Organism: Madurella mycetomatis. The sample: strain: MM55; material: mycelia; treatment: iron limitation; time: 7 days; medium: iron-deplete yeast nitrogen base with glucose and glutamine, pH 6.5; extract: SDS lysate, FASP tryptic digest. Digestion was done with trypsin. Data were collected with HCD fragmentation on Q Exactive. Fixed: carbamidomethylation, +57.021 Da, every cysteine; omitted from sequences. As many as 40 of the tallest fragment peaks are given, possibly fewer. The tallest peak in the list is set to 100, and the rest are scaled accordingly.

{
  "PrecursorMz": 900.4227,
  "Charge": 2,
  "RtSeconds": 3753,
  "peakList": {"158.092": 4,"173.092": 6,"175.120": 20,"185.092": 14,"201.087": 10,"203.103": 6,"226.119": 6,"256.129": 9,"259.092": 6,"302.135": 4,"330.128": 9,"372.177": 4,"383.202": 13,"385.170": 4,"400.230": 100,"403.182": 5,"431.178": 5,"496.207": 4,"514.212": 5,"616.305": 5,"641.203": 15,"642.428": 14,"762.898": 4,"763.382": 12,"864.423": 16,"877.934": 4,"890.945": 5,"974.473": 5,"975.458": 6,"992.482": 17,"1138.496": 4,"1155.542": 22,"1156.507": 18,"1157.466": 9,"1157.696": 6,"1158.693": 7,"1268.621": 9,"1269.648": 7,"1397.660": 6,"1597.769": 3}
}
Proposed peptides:
#1 TTAEELYQTFTDPQR - almost certain
Chemical formula: C78H118N20O29
Intensity explained: 77%
Bond coverage: 10 of 14
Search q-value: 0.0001
Taxon: Madurella mycetomatis
Order not fixed by the main ion series: A3-E4, T11-D12, P13-Q14
Annotation: 158.092 is y1-NH3; 173.092 is int TA; 175.120 is y1; 185.092 is b2-H2O; 201.087 is int AE; 203.103 is b2; 226.119 is int PQ; 256.129 is b3-H2O; 259.092 is int EE; 302.135 is int TAE; 330.128 is int AEE; 372.177 is int EEL; 383.202 is y3-NH3; 385.170 is b4-H2O; 400.230 is y3; 403.182 is b4; 431.178 is int TAEE; 514.212 is b5-H2O; 616.305 is y5; 763.382 is y6; 864.423 is y7; 974.473 is y8-H2O; 975.458 is y8-NH3; 992.482 is y8; 1155.542 is y9; 1268.621 is y10; 1397.660 is y11; 1597.769 is y13